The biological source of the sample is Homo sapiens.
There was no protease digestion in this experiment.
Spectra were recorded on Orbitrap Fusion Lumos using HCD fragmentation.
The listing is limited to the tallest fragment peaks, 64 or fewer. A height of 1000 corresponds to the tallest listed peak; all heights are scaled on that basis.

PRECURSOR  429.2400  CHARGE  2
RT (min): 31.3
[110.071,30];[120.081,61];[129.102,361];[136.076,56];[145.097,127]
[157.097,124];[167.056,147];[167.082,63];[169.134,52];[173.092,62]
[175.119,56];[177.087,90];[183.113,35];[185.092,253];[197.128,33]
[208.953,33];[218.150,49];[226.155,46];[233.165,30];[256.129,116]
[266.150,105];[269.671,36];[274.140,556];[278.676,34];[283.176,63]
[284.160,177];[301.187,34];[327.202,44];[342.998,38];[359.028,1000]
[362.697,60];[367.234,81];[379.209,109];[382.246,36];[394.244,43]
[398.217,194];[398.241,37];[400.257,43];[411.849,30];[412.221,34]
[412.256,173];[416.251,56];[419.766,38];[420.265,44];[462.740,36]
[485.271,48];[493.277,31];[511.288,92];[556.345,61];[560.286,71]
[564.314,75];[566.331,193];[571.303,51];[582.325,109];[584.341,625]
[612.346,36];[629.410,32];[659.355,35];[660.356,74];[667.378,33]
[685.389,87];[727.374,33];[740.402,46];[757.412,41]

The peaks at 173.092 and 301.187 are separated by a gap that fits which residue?
Peak-to-peak difference 128.095; matches lysine (K), residue mass 128.095.

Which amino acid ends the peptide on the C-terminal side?
Alanine (A).

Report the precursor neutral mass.
Evaluating 2 × (m/z − 1.00728) gives 856.465 Da.

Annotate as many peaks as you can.
y2 +SA at 177.09 | y3 +P at 274.14 | y7 at 685.39 | b2 +TA at 173.09 | b3 +K at 301.19 | b4 +P at 398.24 | b5 +S at 485.27 | b6 +V at 584.34 | y3-18 at 256.13 | y7-18 at 667.38 | b3-18 at 283.18 | b3-17 at 284.16 | b6-18 at 566.33 | a2 at 145.10 | a6 at 556.35 | int(KPSV) at 412.26

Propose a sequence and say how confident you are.
TAKPSVPSA
Certainty: 0.99

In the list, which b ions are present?
b2, b3, b4, b5 and b6.

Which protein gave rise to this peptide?
Signal-induced proliferation-associated protein 1 (SIPA1, Q96FS4), residues 863 to 871.

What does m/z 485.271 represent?
Identity of m/z 485.271: b5 - the first 5 residues (TAKPS), charge 1+.

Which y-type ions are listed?
y2, y3 and y7.